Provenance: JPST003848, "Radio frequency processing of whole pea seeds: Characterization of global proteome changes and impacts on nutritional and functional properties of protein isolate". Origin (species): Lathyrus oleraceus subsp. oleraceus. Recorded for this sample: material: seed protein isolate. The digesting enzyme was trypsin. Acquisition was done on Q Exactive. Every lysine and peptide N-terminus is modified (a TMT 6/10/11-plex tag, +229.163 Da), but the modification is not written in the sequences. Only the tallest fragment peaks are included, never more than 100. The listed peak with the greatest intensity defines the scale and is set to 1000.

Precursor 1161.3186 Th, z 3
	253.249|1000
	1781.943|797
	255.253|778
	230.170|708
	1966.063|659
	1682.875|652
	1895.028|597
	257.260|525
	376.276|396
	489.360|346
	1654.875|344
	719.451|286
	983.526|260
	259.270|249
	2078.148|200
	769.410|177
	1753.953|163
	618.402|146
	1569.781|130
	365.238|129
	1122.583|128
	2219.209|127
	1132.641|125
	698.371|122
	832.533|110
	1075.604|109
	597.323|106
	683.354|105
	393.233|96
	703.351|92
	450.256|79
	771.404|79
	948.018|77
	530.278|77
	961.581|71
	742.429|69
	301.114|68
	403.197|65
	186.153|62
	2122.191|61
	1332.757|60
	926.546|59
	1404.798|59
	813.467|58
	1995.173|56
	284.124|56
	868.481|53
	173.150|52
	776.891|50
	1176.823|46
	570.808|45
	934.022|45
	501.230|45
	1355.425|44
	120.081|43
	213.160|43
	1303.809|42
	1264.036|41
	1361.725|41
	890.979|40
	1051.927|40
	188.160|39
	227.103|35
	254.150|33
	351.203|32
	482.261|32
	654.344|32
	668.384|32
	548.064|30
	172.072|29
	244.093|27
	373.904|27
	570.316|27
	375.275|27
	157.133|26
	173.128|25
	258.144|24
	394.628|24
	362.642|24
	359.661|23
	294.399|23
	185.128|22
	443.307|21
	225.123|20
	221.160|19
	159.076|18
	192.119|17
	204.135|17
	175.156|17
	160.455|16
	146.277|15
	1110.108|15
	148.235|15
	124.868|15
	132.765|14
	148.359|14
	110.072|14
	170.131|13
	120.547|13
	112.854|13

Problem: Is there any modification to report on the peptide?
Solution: No.

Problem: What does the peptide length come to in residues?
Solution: 28 residues long.

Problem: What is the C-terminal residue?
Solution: K, that is, lysine.

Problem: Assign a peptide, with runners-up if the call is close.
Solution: YGFTAVDRPEGFLVLAIASLGNEITELK (0.99)

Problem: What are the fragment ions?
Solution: 376.276 y1 | 489.360 y2 | 618.402 y3 | 719.451 y4 | 832.533 y5 | 961.581 y6 | 1132.641 y8 | 1332.757 y10 | 393.233 b1 | 450.256 b2 | 597.323 b3 | 698.371 b4 | 769.410 b5 | 868.481 b6 | 683.354 b10++ | 1569.781 b12 | 1682.875 b13 | 1781.943 b14 | 1895.028 b15 | 948.018 b15++ | 1966.063 b16 | 1122.583 b8-NH3 | 703.351 b11-NH3++ | 776.891 b12-NH3++ | 2219.209 b19-H2O | 1110.108 b19-H2O++ | 365.238 a1 | 1654.875 a13 | 1753.953 a14 | 157.133 internal LA-CO | 159.076 internal AS | 172.072 internal GN | 185.128 internal LA | 213.160 internal LV | 227.103 internal PE | 244.093 internal NE | 258.144 internal SLG | 284.124 internal PEG | 301.114 internal GNE | 120.081 imm(F) | 230.170 intact tag

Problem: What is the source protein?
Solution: Poly [ADP-ribose] polymerase (KIW84_074439, A0A9D4VTX5, Pisum sativum), residues 699 to 726.

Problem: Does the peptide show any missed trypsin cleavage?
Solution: Zero.

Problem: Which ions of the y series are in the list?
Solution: y1, y2, y3, y4, y5, y6, y8 and y10.

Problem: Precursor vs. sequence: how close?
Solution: Using the theoretical m/z of 1161.3164, one obtains an error of +1.9 ppm.